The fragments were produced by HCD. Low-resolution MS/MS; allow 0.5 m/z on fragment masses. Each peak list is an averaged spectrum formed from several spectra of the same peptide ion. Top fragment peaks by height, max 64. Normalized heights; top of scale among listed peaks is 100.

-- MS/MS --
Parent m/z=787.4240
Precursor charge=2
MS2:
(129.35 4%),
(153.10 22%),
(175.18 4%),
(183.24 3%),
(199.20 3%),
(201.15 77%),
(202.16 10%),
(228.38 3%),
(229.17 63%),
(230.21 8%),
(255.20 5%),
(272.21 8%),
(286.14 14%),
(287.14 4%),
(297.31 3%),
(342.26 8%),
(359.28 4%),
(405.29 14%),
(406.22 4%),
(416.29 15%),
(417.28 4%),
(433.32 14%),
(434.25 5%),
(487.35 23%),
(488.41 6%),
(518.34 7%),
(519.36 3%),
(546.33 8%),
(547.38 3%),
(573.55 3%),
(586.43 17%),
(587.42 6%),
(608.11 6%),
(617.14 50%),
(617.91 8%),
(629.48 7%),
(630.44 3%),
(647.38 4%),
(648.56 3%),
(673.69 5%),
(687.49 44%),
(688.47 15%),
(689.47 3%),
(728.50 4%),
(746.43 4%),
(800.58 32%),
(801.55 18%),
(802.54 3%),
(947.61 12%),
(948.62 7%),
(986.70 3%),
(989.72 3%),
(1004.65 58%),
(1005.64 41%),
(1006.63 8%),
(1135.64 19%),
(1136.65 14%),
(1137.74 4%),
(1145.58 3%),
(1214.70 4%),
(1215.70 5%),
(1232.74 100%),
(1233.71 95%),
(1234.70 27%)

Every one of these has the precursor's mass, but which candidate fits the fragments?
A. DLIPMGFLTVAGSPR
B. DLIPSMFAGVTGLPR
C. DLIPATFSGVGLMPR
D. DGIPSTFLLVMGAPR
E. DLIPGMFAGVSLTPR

A: DLIPMGFLTVAGSPR. Match counts for b and y ions: 17 for A, 8 for B, 9 for C, 4 for D and 11 for E.

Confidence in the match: confident, 99%
Identified fragments:
1232.74,y12
1233.71,y12 isotope
201.15,a2
229.17,b2
1004.65,y10
617.14,y12^2
687.49,y7
1005.64,y10 isotope
800.58,y8
487.35,y5
1135.64,y11
801.55,y8 isotope
586.43,y6
688.47,y7 isotope
416.29,y4
1136.65,y11 isotope
947.61,y9
272.21,y2
948.62,y9 isotope
488.41,y5 isotope
587.42,y6 isotope
255.20,y2-17
673.69,y13^2
359.28,y3
417.28,y4 isotope
746.43,a7
1214.70,y12-18
175.18,y1
986.70,y10-18